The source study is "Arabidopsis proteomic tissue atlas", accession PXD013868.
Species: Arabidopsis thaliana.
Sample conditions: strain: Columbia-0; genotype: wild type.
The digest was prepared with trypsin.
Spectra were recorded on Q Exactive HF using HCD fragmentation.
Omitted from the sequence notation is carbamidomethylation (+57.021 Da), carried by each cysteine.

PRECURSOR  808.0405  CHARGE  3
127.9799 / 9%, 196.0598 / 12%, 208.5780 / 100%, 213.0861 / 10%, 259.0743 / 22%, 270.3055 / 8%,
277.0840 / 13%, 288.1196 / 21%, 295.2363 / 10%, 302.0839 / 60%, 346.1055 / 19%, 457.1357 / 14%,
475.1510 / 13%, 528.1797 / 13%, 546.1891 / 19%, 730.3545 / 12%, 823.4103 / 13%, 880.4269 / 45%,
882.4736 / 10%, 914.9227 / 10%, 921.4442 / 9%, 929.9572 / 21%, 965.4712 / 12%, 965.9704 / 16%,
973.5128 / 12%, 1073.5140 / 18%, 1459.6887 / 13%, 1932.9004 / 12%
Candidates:
* EM(ox)SEAVNSVEGGGAVNKNEDEIK, fairly high
Mods: oxidation on M2; Molecular formula: C97H160N28O42S; Precursor mass error: +1.3 ppm; Explained intensity: 51%; Backbone bonds with an ion: 6 of 22; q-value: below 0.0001; Order not fixed by the main ion series: E1-M2, S3-E4, S8-V9, E10-K23
Ion assignments:
m/z 213.0861: b2-CH4SO
m/z 259.0743: b2-H2O
m/z 277.0840: b2
m/z 288.1196: int SEA
m/z 346.1055: b3-H2O
m/z 475.1510: b4-H2O
m/z 546.1891: b5-H2O
m/z 730.3545: y14(2+)
m/z 823.4103: y16(2+)
m/z 880.4269: y17(2+)
m/z 921.4442: y18-NH3(2+)
m/z 929.9572: y18(2+)
m/z 965.4712: y19(2+)
m/z 965.9704: y19(2+) 13C
m/z 1073.5140: y21(2+)
m/z 1459.6887: y14